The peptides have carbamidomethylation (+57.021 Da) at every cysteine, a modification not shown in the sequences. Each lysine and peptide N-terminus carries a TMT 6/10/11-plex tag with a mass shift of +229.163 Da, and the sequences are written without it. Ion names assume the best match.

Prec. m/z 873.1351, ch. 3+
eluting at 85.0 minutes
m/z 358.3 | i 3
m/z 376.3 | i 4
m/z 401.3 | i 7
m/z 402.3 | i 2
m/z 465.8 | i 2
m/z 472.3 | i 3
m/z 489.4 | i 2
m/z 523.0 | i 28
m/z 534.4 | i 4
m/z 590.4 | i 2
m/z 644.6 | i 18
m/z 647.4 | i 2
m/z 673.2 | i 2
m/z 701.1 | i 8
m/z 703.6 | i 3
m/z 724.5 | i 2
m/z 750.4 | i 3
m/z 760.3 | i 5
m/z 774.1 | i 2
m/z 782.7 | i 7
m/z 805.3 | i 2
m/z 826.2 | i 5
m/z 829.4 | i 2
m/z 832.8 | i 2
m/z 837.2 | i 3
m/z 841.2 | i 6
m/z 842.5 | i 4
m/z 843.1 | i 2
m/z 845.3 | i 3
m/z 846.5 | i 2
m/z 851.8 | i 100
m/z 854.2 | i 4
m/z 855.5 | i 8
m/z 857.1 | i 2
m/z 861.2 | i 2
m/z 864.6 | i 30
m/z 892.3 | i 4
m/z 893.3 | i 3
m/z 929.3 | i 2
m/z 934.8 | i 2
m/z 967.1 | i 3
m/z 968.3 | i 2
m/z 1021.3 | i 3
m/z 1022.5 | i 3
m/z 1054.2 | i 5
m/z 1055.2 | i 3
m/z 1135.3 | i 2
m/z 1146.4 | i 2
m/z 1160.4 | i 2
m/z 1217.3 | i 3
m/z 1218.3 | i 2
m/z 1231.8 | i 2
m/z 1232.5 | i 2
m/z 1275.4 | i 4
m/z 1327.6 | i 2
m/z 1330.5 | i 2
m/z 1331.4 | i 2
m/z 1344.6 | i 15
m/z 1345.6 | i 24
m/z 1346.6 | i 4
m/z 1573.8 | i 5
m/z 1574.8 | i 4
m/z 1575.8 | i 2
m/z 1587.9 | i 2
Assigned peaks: {"1054.2": "y7", "1330.5": "y9 +IY", "1573.8": "y12 +GAD", "523.0": "b6^2+", "644.6": "b9^2+ +GAD", "701.1": "b10^2+ +I", "826.2": "b12^2+ +YS", "358.3": "y1-H2O", "472.3": "y2-NH3", "1055.2": "y7 isotope", "1331.4": "y9 isotope", "1574.8": "y12 isotope"}
Leading candidate: AKASLN(deam)GADIYSGCCTLK (90%)
Formula: C104[13C]12H192N25[15N]3O35S2
Monoisotopic mass: 2616.3860 Da
Intensity explained: 22%
Bonds covered: 5 of 17
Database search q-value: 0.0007
Species: Homo sapiens
Residues whose order the peaks leave open: A1-N6, G7-D9, G13-K18

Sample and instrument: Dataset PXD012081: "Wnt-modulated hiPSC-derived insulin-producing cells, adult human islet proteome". Sample species: Homo sapiens. Experimental condition: run type: fraction series; material: hiPSC-derived pancreatic endocrine cells and adult pancreatic islets (mixed in TMT pool); extract: basic pH reversed-phase peptide fraction. Digestion protease: trypsin. Measured on Orbitrap Fusion (CID). Low-resolution MS/MS; allow 0.5 m/z on fragment masses.